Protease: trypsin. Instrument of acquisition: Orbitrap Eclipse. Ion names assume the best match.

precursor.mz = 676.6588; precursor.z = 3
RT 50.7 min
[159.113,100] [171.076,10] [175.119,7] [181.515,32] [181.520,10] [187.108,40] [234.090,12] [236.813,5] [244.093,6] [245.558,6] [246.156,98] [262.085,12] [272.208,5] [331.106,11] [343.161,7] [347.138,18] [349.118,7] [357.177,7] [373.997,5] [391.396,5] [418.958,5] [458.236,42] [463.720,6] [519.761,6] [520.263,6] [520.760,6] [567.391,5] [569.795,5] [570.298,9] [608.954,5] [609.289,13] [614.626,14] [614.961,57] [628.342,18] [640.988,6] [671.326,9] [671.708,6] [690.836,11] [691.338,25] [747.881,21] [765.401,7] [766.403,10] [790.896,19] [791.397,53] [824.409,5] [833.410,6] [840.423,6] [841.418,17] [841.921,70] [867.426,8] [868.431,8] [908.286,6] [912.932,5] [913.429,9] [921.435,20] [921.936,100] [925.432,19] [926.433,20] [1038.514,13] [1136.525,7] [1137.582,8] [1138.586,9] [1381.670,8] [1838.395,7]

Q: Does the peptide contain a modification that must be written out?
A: Yes. Modification list: carbamidomethylation on C3 and carbamidomethylation on C11.

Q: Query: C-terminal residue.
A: R, arginine.

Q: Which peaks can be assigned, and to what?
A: 159.113 is a2, 175.119 is y1, 187.108 is b2, 234.090 is int. C[Carbamidomethyl]T-CO, 244.093 is int. NE, 246.156 is y2, 262.085 is int. C[Carbamidomethyl]T, 331.106 is int. C[Carbamidomethyl]TS-H2O, 343.161 is int. NEV, 347.138 is b3, 349.118 is int. C[Carbamidomethyl]TS, 357.177 is int. INE, 458.236 is y4, 519.761 is y9++, 520.263 is y9++ isotope, 520.760 is y9++ 2nd isotope, 614.626 is y16+++, 628.342 is y6, 690.836 is y12++, 765.401 is y7, 790.896 is y14++, 841.418 is y15++, 921.435 is y16++, 925.432 is y8, 926.433 is y8 isotope, 1038.514 is y9, 1137.582 is y10, 1138.586 is y10 isotope

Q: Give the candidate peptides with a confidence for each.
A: SVC[Carbamidomethyl]TSINEVIC[Carbamidomethyl]HGIPDAR - almost certain, 99%